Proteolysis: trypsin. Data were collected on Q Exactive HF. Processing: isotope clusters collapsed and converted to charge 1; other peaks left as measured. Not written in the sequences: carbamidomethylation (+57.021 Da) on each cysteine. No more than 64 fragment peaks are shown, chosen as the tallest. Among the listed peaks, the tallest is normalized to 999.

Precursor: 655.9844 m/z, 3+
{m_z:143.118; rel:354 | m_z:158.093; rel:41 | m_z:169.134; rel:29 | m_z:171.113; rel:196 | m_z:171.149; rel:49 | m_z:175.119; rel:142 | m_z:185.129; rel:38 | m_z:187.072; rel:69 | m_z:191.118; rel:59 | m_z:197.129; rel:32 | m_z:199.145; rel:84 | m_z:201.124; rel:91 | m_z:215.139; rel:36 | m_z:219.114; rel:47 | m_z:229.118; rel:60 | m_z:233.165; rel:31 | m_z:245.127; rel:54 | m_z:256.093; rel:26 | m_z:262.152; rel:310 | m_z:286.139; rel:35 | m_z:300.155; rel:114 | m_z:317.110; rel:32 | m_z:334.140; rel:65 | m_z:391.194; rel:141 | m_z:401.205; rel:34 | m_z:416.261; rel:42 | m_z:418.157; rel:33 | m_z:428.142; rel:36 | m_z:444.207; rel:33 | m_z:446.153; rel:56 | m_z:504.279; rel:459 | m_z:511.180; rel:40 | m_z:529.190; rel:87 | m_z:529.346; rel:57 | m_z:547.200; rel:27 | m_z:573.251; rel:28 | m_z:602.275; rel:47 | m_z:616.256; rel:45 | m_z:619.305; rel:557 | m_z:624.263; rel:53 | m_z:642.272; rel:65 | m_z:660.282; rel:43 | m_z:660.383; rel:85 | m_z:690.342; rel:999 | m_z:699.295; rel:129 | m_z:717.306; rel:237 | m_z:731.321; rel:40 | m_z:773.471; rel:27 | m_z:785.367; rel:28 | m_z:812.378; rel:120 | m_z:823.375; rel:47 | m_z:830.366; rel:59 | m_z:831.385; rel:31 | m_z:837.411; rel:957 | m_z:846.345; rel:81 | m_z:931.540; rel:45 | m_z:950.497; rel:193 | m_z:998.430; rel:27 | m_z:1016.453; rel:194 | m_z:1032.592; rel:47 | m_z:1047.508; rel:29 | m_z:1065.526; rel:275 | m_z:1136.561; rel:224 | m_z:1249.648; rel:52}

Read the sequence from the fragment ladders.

The precursor m/z of 655.9844 at charge 3+ translates to a neutral mass of 1964.931 Da.

Starting from water plus a proton (19.018), the y series reads from the C-terminus:
y1 175.119: +156.101 = R
y2 262.152: +87.033 = S
y3 391.194: +129.042 = E
y4 504.279: +113.085 = L/I
y5 619.305: +115.026 = D
y6 690.342: +71.037 = A
y7 837.411: +147.069 = F
y8 950.497: +113.086 = L/I
y9 1065.526: +115.029 = D
y10 1136.561: +71.035 = A
y11 1249.648: +113.087 = L/I
Final y -> MH+: 716.29 = a gap, not read here

The b series goes from the N-terminus, and its starting value is a proton (1.007):
b2 171.113: +170.106 = a gap, perhaps A + V, or G + L/I
b3 300.155: +129.042 = E
b5 444.207: +144.052 = a gap, perhaps G + S
b7 616.256: +172.049 = a gap, perhaps D + G
b8 717.306: +101.050 = T
b(n) 1016.453: +299.147 = a gap, perhaps L/I + W

From these steps alone: <170.106>E<144.052><172.049>TLADLFADLESR. L stands for leucine or isoleucine, which have the same mass.

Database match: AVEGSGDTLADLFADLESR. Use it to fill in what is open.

AV weighs 170.106, for the gap of 170.106.
GS weighs 144.053, for the gap of 144.052.
GD weighs 172.048, for the gap of 172.049.
The peptide's calculated mass is 1964.933 Da.

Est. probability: 99%
Fragment matches: 143.118 is a2+; 158.093 is y1-NH3+; 171.113 is b2+; 175.119 is y1+; 185.129 is int(LA); 187.072 is int(EG); 191.118 is int(FA-CO); 197.129 is int(TL-H2O); 201.124 is int(VE-CO); 215.139 is int(TL); 219.114 is int(FA); 229.118 is int(VE); 245.127 is y2-NH3+; 262.152 is y2+; 286.139 is int(VEG); 300.155 is b3+; 317.110 is int(GSGD); 334.140 is int(FAD); 391.194 is y3+; 401.205 is int(DTLA); 444.207 is b5+; 504.279 is y4+; 602.275 is y5-NH3+; 616.256 is b7+; 619.305 is y5+; 690.342 is y6+; 699.295 is b8-H2O+; 717.306 is b8+; 812.378 is b9-H2O+; 837.411 is y7+; 950.497 is y8+; 1016.453 is b11+; 1047.508 is y9-H2O+; 1065.526 is y9+; 1136.561 is y10+; 1249.648 is y11+